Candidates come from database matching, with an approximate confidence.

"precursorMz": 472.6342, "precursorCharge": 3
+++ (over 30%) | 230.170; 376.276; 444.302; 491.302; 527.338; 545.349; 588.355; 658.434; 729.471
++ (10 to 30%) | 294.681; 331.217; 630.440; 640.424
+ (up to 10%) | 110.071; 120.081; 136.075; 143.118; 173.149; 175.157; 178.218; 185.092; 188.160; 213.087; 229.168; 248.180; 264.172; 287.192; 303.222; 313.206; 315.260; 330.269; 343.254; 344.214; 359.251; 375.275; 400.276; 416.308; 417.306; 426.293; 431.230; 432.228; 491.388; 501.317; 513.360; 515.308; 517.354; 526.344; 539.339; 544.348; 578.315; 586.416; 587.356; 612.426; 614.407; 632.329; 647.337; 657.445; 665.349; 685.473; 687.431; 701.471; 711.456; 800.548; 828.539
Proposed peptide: [TMT6plex]-TITIAVPDK[TMT6plex]
Confidence: almost certain, 99%
Mods: a TMT 6/10/11-plex tag on the N-terminus and a TMT 6/10/11-plex tag on K9; Elemental formula: C59[13C]8H116N12[15N]2O18; Error: +0.5 ppm; Cleavages seen: 8 of 8; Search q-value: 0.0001; Source protein: Lysosome-associated membrane glycoprotein 2 (Lamp2, P17047); Protein positions: 59-67; Species: Mus musculus
Labelled peaks: {"y1": 376.276, "y2": 491.302, "y3": 588.355, "y3^2": 294.681, "y4": 687.431, "y4^2": 344.214, "b1": 331.217, "b2": 444.302, "b3": 545.349, "b4": 658.434, "b5": 729.471, "b6": 828.539, "y1-NH3": 359.251, "b2-H2O": 426.293, "b3-H2O": 527.338, "b4-H2O": 640.424, "b5-H2O": 711.456, "a1": 303.222, "a2": 416.308, "a3": 517.354, "a4": 630.440, "a5": 701.471, "a6": 800.548, "int. PD-CO": 185.092, "int. PD": 213.087, "intact tag": 230.170}

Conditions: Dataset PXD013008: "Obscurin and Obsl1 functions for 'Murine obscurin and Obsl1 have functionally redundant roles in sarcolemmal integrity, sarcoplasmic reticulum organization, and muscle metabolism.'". Biological source: Mus musculus. Sample conditions: run type: fraction series; material: soleus muscle. The sample was digested using trypsin. Which instrument and fragmentation? LTQ Orbitrap Elite and HCD.